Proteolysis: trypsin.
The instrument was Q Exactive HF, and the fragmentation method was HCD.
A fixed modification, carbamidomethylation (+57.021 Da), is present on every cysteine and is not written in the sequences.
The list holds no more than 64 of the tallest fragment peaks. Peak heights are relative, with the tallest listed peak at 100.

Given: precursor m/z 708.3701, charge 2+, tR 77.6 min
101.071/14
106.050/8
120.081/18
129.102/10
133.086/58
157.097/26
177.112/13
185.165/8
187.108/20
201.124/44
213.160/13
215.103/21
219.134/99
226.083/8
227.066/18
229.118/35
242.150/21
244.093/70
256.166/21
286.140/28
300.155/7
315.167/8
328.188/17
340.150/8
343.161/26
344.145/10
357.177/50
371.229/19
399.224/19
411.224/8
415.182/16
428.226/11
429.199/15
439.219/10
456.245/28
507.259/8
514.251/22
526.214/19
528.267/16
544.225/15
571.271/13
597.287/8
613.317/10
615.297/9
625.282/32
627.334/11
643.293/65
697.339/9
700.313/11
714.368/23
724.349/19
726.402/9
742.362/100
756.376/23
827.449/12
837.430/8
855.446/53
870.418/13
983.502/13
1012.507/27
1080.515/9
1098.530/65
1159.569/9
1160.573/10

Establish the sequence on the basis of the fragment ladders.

The neutral mass calculated from the precursor m/z 708.3701 and charge 2+ is 1414.726 Da.

Beginning at a proton (1.007), read the b ions from the N-terminus:
b2 229.118: +228.111 = a gap that could be D + L/I, or E + V, or M + P
b3 286.140: +57.022 = G
b4 399.224: +113.084 = L/I
b5 528.267: +129.043 = E
b6 643.293: +115.026 = D
b7 742.362: +99.069 = V
b8 855.446: +113.084 = L/I
b9 983.502: +128.056 = Q
b10 1098.530: +115.028 = D
Subtract the last b ion from the whole peptide (MH+, less water): 299.19 = a gap (residues unknown)

These singly charged ions give only part of the sequence: <228.111>GLEDVLQD<299.19>. Mass does not tell L from I, so L stands for either.

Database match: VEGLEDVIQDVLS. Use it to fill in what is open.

228.111 = VE (calculated 228.111)
299.19 = VLS (calculated 299.185)
Calculated mass 1414.719 Da; observed 1414.726 Da.

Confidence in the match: almost certain, 99%
Peak annotations: 101.071 (Q immonium), 106.050 (y1), 185.165 (int. VI-CO), 187.108 (int. DV-CO), 201.124 (a2), 213.160 (int. VI), 215.103 (int. DV), 219.134 (y2), 229.118 (b2), 242.150 (int. IQ), 244.093 (int. QD), 286.140 (b3), 300.155 (int. EGL), 328.188 (int. DVI), 343.161 (int. QDV), 344.145 (int. EDV), 357.177 (int. IQD), 371.229 (a4), 399.224 (b4), 415.182 (int. GLED), 429.199 (int. EGLE), 456.245 (int. DVIQ), 528.267 (b5), 615.297 (a6), 625.282 (b6-H2O), 643.293 (b6), 714.368 (a7), 724.349 (b7-H2O), 742.362 (b7), 827.449 (a8), 837.430 (b8-H2O), 855.446 (b8), 983.502 (b9), 1080.515 (b10-H2O), 1098.530 (b10)